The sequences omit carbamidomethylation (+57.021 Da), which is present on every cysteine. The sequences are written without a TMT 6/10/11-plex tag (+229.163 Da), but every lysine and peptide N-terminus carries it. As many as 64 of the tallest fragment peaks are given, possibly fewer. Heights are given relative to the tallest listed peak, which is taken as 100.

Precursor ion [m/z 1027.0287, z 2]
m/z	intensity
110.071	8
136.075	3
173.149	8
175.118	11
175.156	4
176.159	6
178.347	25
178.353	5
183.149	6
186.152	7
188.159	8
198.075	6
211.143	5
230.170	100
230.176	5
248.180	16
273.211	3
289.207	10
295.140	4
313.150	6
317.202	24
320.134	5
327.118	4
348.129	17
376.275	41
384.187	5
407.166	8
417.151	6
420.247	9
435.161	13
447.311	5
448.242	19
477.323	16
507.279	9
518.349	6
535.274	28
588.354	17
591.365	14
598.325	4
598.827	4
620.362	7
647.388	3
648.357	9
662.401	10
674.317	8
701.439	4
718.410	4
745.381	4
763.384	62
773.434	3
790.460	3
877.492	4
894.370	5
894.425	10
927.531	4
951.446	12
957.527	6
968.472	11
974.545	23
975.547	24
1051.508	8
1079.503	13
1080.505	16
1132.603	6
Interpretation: SMSLDMGQPSQANTK (99%)
PTMs: only the fixed ones; Chemical formula: C79[13C]8H147N21[15N]2O29S2; Theoretical neutral mass: 2052.0386 Da; Error: +2.1 ppm; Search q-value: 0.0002; Measured neutral mass: 2052.043 Da
Annotated peaks:
* 230.170 = cleaved tag
* 289.207 = a(1)
* 295.140 = internal-QPS-H2O
* 313.150 = internal-QPS
* 317.202 = b(1)
* 376.275 = y(1)
* 384.187 = internal-PSQA
* 420.247 = a(2)
* 448.242 = b(2)
* 477.323 = y(2)
* 507.279 = a(3)
* 535.274 = b(3)
* 591.365 = y(3)
* 620.362 = a(4)
* 648.357 = b(4)
* 662.401 = y(4)
* 745.381 = b(5)-H2O
* 763.384 = b(5)
* 773.434 = y(5)-NH3
* 790.460 = y(5)
* 877.492 = y(6)
* 894.425 = b(6)
* 951.446 = b(7)
* 957.527 = y(7)-NH3
* 974.545 = y(7)
* 975.547 = y(7)+i
* 1051.508 = a(8)
* 1079.503 = b(8)
* 1080.505 = b(8)+i

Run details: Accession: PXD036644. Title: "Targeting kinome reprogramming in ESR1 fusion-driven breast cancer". The study covers Homo sapiens and Mus musculus. Sample details: material: patient-derived xenograft tumor; clinical group: ER-positive breast cancer; fraction: 04. Digested with trypsin. Instrument used: LTQ Orbitrap. Fragmentation used: HCD.